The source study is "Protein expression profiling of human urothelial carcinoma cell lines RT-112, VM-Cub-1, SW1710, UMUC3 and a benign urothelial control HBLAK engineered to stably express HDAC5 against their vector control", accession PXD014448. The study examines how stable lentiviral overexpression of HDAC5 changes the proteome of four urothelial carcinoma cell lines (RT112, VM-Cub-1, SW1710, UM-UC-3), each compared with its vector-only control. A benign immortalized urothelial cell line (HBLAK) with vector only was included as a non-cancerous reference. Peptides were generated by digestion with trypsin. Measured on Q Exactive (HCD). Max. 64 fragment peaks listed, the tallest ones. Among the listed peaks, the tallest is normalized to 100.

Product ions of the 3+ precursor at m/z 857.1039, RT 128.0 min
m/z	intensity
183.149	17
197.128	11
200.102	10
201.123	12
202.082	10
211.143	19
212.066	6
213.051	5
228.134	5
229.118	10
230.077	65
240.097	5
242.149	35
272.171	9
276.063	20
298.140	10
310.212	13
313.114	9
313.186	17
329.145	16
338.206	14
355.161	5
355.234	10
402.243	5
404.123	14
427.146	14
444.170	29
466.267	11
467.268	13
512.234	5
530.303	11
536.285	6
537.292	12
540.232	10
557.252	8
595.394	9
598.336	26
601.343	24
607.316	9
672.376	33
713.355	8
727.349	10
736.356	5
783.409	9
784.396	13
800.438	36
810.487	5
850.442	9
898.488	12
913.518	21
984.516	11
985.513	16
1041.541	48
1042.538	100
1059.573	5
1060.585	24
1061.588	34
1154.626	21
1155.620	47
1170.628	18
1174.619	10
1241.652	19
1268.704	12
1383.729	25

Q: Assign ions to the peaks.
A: y3 = 402.243, y4 = 530.303, y5 = 601.343, y6 = 672.376, y7 = 800.438, y8 = 913.518, y10 = 1170.628, y11 = 1241.652, b2 = 276.063, b3 = 404.123, b6 = 727.349, y7-NH3 = 783.409, internal LQA = 313.186, internal AEQ = 329.145

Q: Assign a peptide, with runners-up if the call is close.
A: DC[+57.0215]QPLLSSLSNLAEQLQAAQNLR - 99%

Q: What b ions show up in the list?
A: b2, b3 and b6.